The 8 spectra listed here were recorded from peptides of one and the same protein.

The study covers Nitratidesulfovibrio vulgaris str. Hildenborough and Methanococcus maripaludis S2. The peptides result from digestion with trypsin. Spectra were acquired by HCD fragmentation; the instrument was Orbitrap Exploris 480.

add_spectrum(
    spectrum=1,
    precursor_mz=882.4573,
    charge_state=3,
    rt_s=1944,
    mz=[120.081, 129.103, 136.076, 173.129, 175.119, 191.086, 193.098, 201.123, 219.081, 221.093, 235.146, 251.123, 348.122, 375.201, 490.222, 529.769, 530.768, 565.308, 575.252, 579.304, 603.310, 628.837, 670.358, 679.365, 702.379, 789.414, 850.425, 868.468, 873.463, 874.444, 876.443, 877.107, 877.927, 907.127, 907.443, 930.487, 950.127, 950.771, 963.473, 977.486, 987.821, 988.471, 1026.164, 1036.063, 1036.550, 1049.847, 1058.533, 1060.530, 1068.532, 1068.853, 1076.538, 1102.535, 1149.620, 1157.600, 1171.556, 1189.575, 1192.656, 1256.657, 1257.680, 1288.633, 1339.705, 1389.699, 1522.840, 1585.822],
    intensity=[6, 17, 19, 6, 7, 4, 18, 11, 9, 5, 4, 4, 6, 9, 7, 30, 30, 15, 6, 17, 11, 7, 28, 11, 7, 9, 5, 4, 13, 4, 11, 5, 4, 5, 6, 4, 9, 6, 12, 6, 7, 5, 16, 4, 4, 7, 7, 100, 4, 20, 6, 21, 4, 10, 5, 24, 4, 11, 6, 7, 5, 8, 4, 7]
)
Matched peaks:
ion	m/z
VT-CO internal	173.13
y1	175.12
a2	191.09
VT internal	201.12
b2	219.08
b3	348.12
y3	375.20
y4	490.22
b9^2	529.77
y10^2	530.77
b5	575.25
b10^2	579.30
y5	603.31
b11^2	628.84
b12-H2O^2	670.36
b12^2	679.37
y6	702.38
y7	789.41
y8	876.44
y9	963.47
y19^2	1036.06
b9	1058.53
y10	1060.53
y21^2	1149.62
b10	1157.60
y11-H2O	1171.56
y11	1189.58
b11	1256.66
y12	1288.63
b12-H2O	1339.71
y13	1389.70
b14	1585.82
Plausible peptides:
1. M[Oxidation]AENLVIRDVVTVEPSSSVLDAER (confidence 99%)

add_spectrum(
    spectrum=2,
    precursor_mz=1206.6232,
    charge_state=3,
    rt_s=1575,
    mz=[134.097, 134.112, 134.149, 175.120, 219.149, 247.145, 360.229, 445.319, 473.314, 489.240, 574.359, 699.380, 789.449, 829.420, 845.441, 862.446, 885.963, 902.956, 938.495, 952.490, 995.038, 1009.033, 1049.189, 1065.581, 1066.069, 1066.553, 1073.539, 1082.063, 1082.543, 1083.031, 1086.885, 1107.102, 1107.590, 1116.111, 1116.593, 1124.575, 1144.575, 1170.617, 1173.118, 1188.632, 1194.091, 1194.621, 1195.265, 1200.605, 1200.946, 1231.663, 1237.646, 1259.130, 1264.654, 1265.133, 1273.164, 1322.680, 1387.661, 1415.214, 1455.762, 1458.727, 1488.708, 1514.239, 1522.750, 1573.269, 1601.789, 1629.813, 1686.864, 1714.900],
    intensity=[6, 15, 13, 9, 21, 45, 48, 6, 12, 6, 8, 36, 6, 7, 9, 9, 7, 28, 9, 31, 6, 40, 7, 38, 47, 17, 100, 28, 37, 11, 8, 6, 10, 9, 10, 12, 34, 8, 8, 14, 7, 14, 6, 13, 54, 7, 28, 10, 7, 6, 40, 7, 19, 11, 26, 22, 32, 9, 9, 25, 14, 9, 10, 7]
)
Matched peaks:
ion	m/z
y1	175.12
a2	219.15
b2	247.15
b3	360.23
a4	445.32
b4	473.31
y4	489.24
b5	574.36
y6	699.38
b7	789.45
b15^2	845.44
y7	862.45
b16^2	902.96
b17^2	952.49
b18^2	1009.03
b19^2	1065.58
y9	1073.54
y19^2	1082.06
y29^3	1086.89
b20-H2O^2	1107.10
b20-NH3^2	1107.59
b20^2	1116.11
y30^3	1124.58
y10	1144.58
b21^2	1173.12
y21^2	1194.09
prec-H2O^3	1200.61
prec-NH3^3	1200.95
b11	1231.66
b22^2	1237.65
b23-NH3^2	1264.65
b23^2	1273.16
y23^2	1322.68
y12	1387.66
y25^2	1415.21
b13	1455.76
y26^2	1458.73
y13	1488.71
y27-NH3^2	1514.24
y27^2	1522.75
y28^2	1573.27
y14	1601.79
y29^2	1629.81
y15	1714.90
Plausible peptides:
1. FVIITQSGQKESHPHDVLITNEAPNYPINAER (confidence 99%)

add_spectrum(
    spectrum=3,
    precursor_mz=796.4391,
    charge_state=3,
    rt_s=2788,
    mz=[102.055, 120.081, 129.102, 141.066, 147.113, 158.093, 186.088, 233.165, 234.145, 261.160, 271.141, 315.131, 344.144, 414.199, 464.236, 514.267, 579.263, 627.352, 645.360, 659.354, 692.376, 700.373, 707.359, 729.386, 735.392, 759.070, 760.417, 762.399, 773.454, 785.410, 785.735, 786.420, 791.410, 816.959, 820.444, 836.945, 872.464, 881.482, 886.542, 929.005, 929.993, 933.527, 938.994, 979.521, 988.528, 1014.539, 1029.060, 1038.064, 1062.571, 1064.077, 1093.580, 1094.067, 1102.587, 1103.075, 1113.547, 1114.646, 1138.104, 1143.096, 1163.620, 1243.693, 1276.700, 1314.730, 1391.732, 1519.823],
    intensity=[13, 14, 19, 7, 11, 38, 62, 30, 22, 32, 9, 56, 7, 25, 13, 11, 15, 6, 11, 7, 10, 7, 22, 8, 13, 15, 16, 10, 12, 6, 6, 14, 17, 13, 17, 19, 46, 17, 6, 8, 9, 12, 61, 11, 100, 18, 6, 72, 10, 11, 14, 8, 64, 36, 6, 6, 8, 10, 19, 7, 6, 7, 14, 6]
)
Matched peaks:
ion	m/z
E immonium	102.06
F immonium	120.08
y1-H2O	129.10
y1	147.11
a2	233.17
b2	261.16
VGN internal	271.14
b5-NH3	514.27
b6-NH3	627.35
y7	645.36
y8	773.45
y16^2	786.42
y17^2	836.95
y18^2	872.46
y9	886.54
y19^2	929.01
y21^2	1014.54
y22^2	1064.08
y11	1114.65
y12	1243.69
y13	1314.73
Plausible peptides:
1. LFVGNIATGEAAEDLIKAGADALK (confidence 99%)
Further peaks fit a co-eluting peptide: NAEVVDEIKDITELLKDTESK (3+, m/z 797.09): b2 186.09, y2 234.15, b3 315.13, b4 414.20, y4 464.24, y5 579.26, y6 707.36, y7 820.44, y8 933.53, y9 1062.57, b10 1113.55, y10 1163.62, y11 1276.70, y12 1391.73, y13 1519.82

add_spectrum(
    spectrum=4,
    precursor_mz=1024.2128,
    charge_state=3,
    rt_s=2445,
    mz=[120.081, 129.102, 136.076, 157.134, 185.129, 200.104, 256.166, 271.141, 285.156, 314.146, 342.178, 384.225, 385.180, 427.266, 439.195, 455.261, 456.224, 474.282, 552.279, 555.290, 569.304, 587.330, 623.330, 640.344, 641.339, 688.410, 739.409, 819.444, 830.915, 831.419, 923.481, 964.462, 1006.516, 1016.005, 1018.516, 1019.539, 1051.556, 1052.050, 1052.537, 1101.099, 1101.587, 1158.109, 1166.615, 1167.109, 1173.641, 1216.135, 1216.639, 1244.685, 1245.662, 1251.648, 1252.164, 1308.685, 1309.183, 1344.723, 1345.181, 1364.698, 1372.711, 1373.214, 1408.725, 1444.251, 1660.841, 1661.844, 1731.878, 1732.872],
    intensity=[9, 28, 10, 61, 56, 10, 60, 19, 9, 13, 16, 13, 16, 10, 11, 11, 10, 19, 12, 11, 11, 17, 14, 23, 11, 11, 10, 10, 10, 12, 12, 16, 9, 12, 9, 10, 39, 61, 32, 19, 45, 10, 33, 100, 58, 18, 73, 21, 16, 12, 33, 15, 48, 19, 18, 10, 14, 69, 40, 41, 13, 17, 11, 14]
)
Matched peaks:
ion	m/z
y1-H2O	129.10
a2	157.13
b2	185.13
AAG internal	200.10
b3	256.17
AAGA internal	271.14
NAV internal	285.16
AGAN internal	314.15
b5	384.23
a6	427.27
b6	455.26
y4	474.28
b7-NH3	552.28
b7	569.30
y11^2	587.33
b8	640.34
y6	688.41
b9	739.41
y7	819.44
y16^2	830.92
y16^2 M+1	831.42
prec-NH3^3	1018.52
y21^2	1051.56
y21^2 M+1	1052.05
y22^2	1101.10
y23-NH3^2	1158.11
y23^2	1166.62
y11	1173.64
y24^2	1216.14
y12	1244.69
y25^2	1251.65
y26^2	1308.69
y28^2	1372.71
y16	1660.84
y16 M+1	1661.84
y17	1731.88
y17 M+1	1732.87
Plausible peptides:
1. AIAAGANAVMVGSLLAGTEEAPGSLMTINGRK (confidence 99%)

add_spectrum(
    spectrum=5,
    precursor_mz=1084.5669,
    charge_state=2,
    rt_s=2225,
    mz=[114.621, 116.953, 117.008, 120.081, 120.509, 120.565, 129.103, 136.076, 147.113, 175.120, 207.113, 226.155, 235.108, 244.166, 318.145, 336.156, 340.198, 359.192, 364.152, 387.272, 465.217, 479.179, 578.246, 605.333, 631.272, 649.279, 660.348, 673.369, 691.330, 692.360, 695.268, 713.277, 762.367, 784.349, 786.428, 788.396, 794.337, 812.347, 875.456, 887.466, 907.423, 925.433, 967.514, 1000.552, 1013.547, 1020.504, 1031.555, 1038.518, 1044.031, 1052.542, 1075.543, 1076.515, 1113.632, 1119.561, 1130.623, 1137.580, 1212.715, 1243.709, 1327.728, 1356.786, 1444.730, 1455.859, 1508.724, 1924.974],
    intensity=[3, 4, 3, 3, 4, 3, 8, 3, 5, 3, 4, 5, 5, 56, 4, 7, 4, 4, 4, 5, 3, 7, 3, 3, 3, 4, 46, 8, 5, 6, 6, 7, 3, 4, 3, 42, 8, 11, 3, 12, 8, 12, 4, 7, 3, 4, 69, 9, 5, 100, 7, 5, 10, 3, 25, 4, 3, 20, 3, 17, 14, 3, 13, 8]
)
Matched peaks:
ion	m/z
F immonium	120.08
y1-H2O	129.10
Y immonium	136.08
y1	147.11
a2	207.11
y2-H2O	226.16
b2	235.11
y2	244.17
b3-H2O	318.15
b3	336.16
PNK internal	340.20
y3	359.19
TFD internal	364.15
b4-H2O	465.22
TFDD internal	479.18
y5	605.33
PNKSFV internal	673.37
y6	692.36
b6-H2O	695.27
b6	713.28
a7	784.35
b7-H2O	794.34
b7	812.35
b8-H2O	907.42
b8	925.43
y17^2	967.51
y9-H2O	1013.55
b9-H2O	1020.50
y9	1031.56
b9	1038.52
y10	1130.62
b10	1137.58
y11	1243.71
y12	1356.79
y13	1455.86
b17	1924.97
Plausible peptides:
1. AYTFDDVLLVPNKSFVDPK (confidence 99%)

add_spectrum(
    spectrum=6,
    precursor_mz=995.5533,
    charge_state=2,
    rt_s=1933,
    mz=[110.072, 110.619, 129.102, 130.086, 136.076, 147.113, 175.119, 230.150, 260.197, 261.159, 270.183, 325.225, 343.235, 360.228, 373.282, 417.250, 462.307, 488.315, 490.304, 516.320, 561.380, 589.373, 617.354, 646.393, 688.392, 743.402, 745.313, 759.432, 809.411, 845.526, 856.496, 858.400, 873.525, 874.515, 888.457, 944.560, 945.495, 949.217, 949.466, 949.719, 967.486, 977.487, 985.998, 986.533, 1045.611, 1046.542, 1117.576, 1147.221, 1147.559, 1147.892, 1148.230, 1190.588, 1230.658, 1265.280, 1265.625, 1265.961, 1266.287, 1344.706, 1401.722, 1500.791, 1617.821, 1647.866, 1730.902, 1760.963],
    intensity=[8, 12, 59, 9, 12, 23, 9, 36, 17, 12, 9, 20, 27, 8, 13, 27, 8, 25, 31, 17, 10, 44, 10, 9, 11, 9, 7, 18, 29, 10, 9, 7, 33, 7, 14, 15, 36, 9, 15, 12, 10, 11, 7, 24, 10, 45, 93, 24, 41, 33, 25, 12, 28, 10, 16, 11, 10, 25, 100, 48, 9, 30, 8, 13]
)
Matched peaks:
ion	m/z
y1-H2O	129.10
y1-NH3	130.09
y1	147.11
b2	230.15
y2	260.20
LF internal	261.16
b3-H2O	325.23
b3	343.24
LFV internal	360.23
y3	373.28
LFVG internal	417.25
a4	462.31
y4	488.32
b4	490.30
a5	561.38
b5	589.37
y5	617.35
b6	646.39
y6	688.39
b7-NH3	743.40
y7	759.43
b16^2	809.41
a8	845.53
b8-NH3	856.50
b8	873.53
y8	888.46
b9	944.56
y9	945.50
prec-H2O^2	986.53
b10	1045.61
y10	1046.54
y11	1117.58
y12	1230.66
y13	1344.71
y14	1401.72
y15	1500.79
b16	1617.82
y16	1647.87
b17	1730.90
y17	1760.96
Plausible peptides:
1. TKLFVGNIATGEAAEDLIK (confidence 99%)

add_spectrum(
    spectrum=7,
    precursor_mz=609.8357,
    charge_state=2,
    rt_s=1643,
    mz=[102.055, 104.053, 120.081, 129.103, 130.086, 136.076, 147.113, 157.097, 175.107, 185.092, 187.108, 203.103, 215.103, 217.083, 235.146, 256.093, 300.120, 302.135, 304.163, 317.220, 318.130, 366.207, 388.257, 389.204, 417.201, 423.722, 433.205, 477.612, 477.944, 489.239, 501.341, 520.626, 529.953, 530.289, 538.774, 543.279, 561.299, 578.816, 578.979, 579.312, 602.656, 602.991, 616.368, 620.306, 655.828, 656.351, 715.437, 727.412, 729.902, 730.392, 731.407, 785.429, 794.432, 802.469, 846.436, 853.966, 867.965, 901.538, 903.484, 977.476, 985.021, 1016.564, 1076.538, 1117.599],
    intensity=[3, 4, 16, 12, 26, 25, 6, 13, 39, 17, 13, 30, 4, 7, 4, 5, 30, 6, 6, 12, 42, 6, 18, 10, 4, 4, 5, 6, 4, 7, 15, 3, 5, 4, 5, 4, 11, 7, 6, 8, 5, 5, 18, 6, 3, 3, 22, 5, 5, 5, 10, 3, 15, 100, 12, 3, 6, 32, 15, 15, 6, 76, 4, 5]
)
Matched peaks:
ion	m/z
y1-H2O	129.10
y1-NH3	130.09
y1	147.11
a2	175.11
b2-H2O	185.09
VS internal	187.11
b2	203.10
DV internal	215.10
TD internal	217.08
b3-H2O	300.12
DVS internal	302.14
y3	317.22
b3	318.13
y4	388.26
a4	389.20
b4	417.20
y5	501.34
y6	616.37
y7	715.44
y8	802.47
y9	901.54
y10	1016.56
Plausible peptides:
1. TTDVSVDIAGLK (confidence 99%)

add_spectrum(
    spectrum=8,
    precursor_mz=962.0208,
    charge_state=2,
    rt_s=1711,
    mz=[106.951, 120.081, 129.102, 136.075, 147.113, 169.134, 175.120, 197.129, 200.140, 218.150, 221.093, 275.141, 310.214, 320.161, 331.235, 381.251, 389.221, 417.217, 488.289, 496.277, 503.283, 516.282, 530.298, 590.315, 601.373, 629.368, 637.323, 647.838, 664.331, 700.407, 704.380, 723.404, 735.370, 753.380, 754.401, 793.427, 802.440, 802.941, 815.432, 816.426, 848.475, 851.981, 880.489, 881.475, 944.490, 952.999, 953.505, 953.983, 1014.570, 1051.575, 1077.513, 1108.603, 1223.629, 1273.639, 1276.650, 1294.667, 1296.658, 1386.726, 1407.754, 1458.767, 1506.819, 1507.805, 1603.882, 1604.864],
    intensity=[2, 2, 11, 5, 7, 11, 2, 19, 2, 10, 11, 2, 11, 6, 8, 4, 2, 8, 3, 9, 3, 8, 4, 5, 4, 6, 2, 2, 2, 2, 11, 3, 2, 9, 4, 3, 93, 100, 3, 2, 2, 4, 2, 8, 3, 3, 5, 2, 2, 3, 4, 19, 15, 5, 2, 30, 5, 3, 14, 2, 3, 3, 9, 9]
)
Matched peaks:
ion	m/z
y1-H2O	129.10
Y immonium	136.08
y1	147.11
VP-CO internal	169.13
VP internal	197.13
y2-H2O	200.14
y2	218.15
b2	221.09
PVI internal	310.21
b3	320.16
y3	331.24
PVIA internal	381.25
a4	389.22
b4	417.22
a5	488.29
PVIAD internal	496.28
y5	503.28
b5	516.28
y6	590.32
a6	601.37
b6	629.37
y13^2	647.84
b7	700.41
y14^2	704.38
y7-H2O	735.37
y7	753.38
y16^2	802.44
y16^2 M+1	802.94
b8	815.43
y17^2	851.98
y18^2	880.49
y8	881.48
prec-NH3^2	953.51
y10	1051.58
y11	1108.60
y12	1223.63
y13-H2O	1276.65
y13	1294.67
y14	1407.75
y15	1506.82
y16	1603.88
Plausible peptides:
1. YGVPVIADGGIKYSGDIAK (confidence 99%)

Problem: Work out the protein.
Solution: Inosine-5'-monophosphate dehydrogenase (guaB, Q6M0Y5, Methanococcus maripaludis).

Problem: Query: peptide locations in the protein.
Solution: AYTFDDVLLVPNKSFVDPK (16-34), TTDVSVDIAGLK (35-46), MAENLVIRDVVTVEPSSSVLDAER (95-118), TKLFVGNIATGEAAEDLIK (277-295), LFVGNIATGEAAEDLIKAGADALK (279-302), YGVPVIADGGIKYSGDIAK (337-355), AIAAGANAVMVGSLLAGTEEAPGSLMTINGRK (356-387), FVIITQSGQKESHPHDVLITNEAPNYPINAER (469-500).

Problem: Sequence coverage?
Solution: 33%, that is 164 of 500 residues.